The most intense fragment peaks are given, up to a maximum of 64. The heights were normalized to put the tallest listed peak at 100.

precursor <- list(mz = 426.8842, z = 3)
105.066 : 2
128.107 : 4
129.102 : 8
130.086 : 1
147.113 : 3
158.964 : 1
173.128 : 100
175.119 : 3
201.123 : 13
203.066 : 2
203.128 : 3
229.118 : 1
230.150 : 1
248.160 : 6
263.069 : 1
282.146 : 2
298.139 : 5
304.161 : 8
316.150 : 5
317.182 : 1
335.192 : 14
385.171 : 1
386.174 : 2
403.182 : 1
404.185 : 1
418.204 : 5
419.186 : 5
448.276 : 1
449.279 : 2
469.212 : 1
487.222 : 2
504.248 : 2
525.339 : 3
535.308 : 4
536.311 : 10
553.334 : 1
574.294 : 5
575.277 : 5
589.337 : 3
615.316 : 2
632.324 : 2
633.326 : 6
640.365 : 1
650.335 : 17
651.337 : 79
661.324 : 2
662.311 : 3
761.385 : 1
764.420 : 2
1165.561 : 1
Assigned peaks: y1+ 175.119, y2+ 304.161, y3+ 419.186, y5+ 575.277, y6+ 662.311, y10+ 1165.561, b4+ 504.248, b7+ 761.385, b4-NH3+ 487.222, b5-CH4SO+ 553.334, b6-CH4SO+ 640.365
Leading candidate: LKDM[+15.9949]LSGVN[+0.9840]ER, 85%; else something else, 15%
Modifications: oxidation on M4 and deamidation on N9
Chemical formula: C52H91N15O20S
Theoretical neutral mass: 1277.6286 Da
Precursor mass error: +1.7 ppm
Explained intensity: 9%
Bonds covered: 8 of 10
From protein: Uncharacterized protein (NCAV_1162, A0A2K5ARU7)
Residues: 60-70
Protein's organism: Candidatus Nitrosocaldus

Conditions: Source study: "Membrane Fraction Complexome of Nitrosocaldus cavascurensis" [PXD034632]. Species: Candidatus Nitrosocaldus cavascurensis. Protease: trypsin. Acquisition was done on Q Exactive HF. Fragments with a clear isotope pattern were recalculated as singly charged ions.